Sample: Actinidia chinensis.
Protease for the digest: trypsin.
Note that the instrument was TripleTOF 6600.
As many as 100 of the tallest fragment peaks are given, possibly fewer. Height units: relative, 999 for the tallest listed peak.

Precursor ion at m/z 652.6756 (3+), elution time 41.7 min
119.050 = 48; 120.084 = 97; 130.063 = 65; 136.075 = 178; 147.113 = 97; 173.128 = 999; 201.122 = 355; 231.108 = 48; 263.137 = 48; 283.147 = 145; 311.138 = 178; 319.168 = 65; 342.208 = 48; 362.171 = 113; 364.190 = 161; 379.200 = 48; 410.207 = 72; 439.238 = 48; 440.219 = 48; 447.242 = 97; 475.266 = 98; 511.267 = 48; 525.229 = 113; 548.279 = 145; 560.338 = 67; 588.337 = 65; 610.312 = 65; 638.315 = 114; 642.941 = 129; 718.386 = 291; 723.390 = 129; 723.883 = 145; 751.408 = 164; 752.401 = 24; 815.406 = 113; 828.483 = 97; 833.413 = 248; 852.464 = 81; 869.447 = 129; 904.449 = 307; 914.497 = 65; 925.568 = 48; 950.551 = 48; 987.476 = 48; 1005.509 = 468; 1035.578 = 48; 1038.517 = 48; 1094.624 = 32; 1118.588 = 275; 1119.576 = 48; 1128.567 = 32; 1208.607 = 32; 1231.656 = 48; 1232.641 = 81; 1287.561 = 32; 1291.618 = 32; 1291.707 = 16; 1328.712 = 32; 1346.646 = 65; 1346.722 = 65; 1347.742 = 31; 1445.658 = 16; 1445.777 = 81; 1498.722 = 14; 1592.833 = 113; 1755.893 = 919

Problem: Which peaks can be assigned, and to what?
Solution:
a(2)	173.128
y(15)	1755.893
y(9)	1005.509
b(2)	201.122
y(8)	904.449
y(6)	718.386
y(10)	1118.588
y(7)	833.413
imm Y	136.075
internal YF	311.138
b(3)	364.190
y(4)	548.279
y(13)++	723.390
y(15)-H2O++	869.447
internal FVD	362.171
y(7)-H2O	815.406
y(14)	1592.833
y(1)	147.113
y(3)	447.242
y(13)	1445.777
internal VYF	410.207
b(5)	610.312
y(12)	1346.722
y(9)-H2O	987.476
y(11)	1231.656

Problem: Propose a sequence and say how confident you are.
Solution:
1. TVYFVDLLTADGITYHK (99%)

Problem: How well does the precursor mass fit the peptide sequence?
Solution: With a calculated m/z of 652.6753, the error comes to +0.5 ppm.

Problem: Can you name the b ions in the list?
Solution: b2, b3 and b5.